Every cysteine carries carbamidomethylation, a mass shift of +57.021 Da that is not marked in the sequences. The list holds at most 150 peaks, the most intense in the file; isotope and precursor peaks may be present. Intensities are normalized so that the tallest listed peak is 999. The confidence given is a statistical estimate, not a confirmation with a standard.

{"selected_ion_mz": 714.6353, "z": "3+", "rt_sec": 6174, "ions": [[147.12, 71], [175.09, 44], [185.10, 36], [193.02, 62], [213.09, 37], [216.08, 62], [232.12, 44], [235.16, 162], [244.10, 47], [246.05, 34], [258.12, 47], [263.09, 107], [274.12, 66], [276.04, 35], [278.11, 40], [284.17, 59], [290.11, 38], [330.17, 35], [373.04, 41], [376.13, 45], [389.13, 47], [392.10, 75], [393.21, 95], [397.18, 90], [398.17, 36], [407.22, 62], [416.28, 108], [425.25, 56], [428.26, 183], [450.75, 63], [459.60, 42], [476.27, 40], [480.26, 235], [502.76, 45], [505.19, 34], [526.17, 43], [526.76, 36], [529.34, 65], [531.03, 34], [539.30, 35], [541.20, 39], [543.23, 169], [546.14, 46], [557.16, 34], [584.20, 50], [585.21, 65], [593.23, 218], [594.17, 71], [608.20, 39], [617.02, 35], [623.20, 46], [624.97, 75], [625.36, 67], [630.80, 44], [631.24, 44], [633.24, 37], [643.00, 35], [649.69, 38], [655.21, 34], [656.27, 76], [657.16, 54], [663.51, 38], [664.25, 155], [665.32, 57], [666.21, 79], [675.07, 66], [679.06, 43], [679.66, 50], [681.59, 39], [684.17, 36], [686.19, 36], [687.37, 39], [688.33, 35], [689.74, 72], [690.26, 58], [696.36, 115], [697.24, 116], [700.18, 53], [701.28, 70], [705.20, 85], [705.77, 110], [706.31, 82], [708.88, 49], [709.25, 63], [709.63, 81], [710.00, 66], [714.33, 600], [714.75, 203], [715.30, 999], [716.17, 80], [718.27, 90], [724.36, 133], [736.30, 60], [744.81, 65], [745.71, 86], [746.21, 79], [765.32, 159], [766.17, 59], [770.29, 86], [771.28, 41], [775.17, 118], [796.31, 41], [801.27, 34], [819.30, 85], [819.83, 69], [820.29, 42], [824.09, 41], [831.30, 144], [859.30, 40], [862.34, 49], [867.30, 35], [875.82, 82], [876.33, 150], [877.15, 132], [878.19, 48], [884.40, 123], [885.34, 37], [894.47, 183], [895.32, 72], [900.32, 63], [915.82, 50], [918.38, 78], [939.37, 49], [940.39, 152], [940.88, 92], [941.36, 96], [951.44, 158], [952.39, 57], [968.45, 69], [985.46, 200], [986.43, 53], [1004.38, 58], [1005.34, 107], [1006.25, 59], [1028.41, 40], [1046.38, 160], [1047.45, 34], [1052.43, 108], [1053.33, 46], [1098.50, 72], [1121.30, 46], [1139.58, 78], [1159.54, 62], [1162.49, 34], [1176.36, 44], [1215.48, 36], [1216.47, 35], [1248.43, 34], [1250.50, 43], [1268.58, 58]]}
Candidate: GYGFCEYQDQETALSAM[+15.9949]R (99%)
PTMs: oxidation on M17
Formula: C90H132N24O33S2
Calculated mass: 2140.8830 Da
Mass error: +0.5 ppm
Intensity explained: 18%
Residues whose order the peaks leave open: G1-G3, E6-Y7, D9-Q10, A16-M17
Peaks accounted for: y4 = 480.26, y5 = 593.23, y8 = 894.47, y7 = 765.32, y6 = 664.25, b13²⁺ = 775.17, b8 = 1005.34, y3 = 393.21, b15²⁺ = 875.82, b10²⁺ = 624.97, y8 iso1 = 895.32, b11²⁺ = 689.74, y5 iso1 = 594.17, b5 = 585.21, y7 iso1 = 766.17, b8 iso1 = 1006.25, y6 iso1 = 665.32, b4 = 425.25, p-H2O³⁺ = 708.88, y1 = 175.09, b3 = 278.11, y11²⁺ = 633.24, b10 = 1248.43

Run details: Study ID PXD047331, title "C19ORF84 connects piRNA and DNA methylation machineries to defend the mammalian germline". The sample is from Mus musculus. Digestion enzyme: trypsin. The mass spectrometer used was Orbitrap Fusion Lumos, with HCD as the fragmentation method. Fragment m/z values are accurate only to about 0.5.